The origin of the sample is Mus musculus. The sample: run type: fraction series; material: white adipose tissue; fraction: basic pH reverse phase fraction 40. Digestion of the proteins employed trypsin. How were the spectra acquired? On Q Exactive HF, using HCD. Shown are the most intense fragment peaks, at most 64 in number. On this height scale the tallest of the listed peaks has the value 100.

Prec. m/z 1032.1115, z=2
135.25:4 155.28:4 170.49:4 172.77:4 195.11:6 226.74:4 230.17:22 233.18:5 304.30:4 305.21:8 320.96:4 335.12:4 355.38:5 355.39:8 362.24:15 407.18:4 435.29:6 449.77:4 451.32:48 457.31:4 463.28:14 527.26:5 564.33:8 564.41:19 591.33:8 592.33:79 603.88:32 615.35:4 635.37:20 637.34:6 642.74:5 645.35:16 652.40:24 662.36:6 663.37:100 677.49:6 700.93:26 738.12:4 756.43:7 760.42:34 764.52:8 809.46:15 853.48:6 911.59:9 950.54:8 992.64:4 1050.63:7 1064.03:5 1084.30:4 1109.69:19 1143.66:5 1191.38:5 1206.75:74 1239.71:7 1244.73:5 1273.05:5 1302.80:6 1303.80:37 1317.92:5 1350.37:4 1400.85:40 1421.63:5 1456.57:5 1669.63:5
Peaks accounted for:
195.11,internal-PP
305.21,cleaved tag
362.24,b1
435.29,a2
451.32,y1
463.28,b2
564.33,a3
564.41,y2
592.33,b3
603.88,y8++
635.37,a4
637.34,internal-PPPPTF
645.35,b4-H2O
652.40,y9++
663.37,b4
677.49,y3
700.93,y10++
760.42,b5
764.52,y4
911.59,y5
1109.69,y7
1206.75,y8
1303.80,y9
1400.85,y10
Likeliest peptide: (+304.21)-GTEAPPPPTFSLLK(+304.21)
Conf.: 0.99
PTMs: a TMTpro tag on the N-terminus and a TMTpro tag on K14; Elemental formula: C84[13C]14H157N17[15N]4O26; Calculated mass: 2062.1960 Da; Precursor mass error: +6.0 ppm; Matched intensity: 74%; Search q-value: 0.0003; Neutral mass: 2062.208 Da; Order not fixed by the main ion series: P8-T9